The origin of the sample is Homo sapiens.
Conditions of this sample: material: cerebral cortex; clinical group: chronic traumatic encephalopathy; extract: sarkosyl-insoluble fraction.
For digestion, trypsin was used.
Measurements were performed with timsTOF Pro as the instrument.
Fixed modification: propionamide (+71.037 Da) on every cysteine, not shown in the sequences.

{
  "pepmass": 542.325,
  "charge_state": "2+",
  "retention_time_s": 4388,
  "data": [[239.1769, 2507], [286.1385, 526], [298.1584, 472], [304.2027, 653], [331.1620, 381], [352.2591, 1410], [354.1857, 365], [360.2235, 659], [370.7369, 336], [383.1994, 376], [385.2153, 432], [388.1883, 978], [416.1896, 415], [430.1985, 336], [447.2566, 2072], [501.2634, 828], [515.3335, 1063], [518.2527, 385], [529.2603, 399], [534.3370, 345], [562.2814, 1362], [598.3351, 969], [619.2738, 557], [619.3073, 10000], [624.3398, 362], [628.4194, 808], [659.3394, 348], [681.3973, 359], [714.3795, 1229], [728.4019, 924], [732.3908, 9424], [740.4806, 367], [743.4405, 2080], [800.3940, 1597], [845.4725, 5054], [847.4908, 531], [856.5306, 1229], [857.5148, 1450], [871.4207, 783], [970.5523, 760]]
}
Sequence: [+26.0157]-VIILGDSGVGK
P(correct): 0.85
Modifications: an acetaldehyde adduct on the N-terminus
Calculated monoisotopic mass: 1082.6336 Da
Matched intensity: 62%
Bond coverage: 6 of 10
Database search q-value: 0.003
Source protein: Ras-related protein Rab-7a (RAB7A, P51149)
Position in protein: 11-21
Species: Homo sapiens
Observed mass: 1082.635 Da
Stretches of unproven order: V1-I2, G8-K11
Peak labels: 239.1769 = b2, 286.1385 = internal LGD, 352.2591 = b3, 360.2235 = y4, 447.2566 = y5, 562.2814 = y6, 619.3073 = y7, 714.3795 = y8-H2O, 732.3908 = y8, 845.4725 = y9